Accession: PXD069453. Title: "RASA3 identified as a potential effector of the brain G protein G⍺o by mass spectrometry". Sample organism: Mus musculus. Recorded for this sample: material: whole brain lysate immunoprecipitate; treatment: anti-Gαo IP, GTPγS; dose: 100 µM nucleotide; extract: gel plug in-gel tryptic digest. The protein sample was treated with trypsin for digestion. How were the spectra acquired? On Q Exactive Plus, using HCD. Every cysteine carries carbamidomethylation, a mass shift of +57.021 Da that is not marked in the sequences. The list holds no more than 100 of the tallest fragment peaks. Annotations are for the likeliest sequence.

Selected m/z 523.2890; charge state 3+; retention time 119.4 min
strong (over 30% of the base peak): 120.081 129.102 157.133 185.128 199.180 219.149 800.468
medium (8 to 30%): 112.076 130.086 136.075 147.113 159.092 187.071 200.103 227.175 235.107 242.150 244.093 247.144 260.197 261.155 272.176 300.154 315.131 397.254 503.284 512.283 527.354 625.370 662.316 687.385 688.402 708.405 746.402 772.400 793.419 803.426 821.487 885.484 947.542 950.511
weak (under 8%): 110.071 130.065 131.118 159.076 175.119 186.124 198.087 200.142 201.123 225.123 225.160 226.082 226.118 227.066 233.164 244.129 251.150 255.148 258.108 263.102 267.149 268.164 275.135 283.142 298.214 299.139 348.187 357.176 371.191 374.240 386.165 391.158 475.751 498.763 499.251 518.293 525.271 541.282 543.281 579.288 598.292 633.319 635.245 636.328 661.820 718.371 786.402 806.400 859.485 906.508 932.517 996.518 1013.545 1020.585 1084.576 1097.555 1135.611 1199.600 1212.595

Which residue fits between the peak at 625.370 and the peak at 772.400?
The observed gap, 147.030, agrees with the residue mass of methionine (M) with oxidation, 147.035.

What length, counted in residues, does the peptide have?
Length: 14 residues.

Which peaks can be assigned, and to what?
  147.11 y1 +K
  260.20 y2 +L
  397.25 y3 +H
  512.28 y4 +D
  625.37 y5 +L
  772.40 y6 +M(ox)
  885.48 y7 +I
  1013.55 y8 +Q
  1084.58 y9 +A
  1199.60 y10 +D
  185.13 b2 +AL
  298.21 b3 +L
  129.10 y1-H2O
  130.09 y1-NH3
  708.41 y6-CH4SO
  821.49 y7-CH4SO
  996.52 y8-NH3
  498.76 y8-NH3^2
  1020.59 y9-CH4SO
  1135.61 y10-CH4SO
  157.13 a2
  258.11 internal-ADA
  300.15 internal-LAD
  315.13 internal-DAQ
  371.19 internal-LADA
  386.17 internal-ADAQ
  110.07 H immonium

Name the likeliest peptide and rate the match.
ALLADAQIM(ox)LDHLK
Chance of being right: 0.99
Likely interfering peptide: VFLCPGLLK [z=2] - b2 247.14, y5 527.35, y6 687.39, y7 800.47, y8 947.54